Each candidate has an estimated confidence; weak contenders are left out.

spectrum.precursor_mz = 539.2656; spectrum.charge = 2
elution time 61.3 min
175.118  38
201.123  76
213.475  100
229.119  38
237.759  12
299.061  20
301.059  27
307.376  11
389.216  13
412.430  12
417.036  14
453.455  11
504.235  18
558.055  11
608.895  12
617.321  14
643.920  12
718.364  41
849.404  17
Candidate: DLMTLDVDR
Est. probability: 0.99
Mods: none
Formula: C44H76N12O17S
Calculated monoisotopic mass: 1076.5172 Da
Error: -0.5 ppm
Matched intensity: 52%
Bonds covered: 6 of 8
Order taken from the database: D1-L2, V7-D8
Fragment ions: a2 = 201.123; y6 = 718.364; b2 = 229.119; y1 = 175.118; y4 = 504.235; y7 = 849.404; y5 = 617.321; y3 = 389.216

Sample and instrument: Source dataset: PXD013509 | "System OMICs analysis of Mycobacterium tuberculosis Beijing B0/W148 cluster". This one is from Mycobacterium tuberculosis. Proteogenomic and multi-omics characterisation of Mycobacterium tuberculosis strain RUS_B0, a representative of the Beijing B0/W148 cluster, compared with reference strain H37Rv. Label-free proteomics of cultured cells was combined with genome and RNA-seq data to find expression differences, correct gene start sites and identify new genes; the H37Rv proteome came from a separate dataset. The sample was digested using trypsin. The instrument in this experiment was Q Exactive.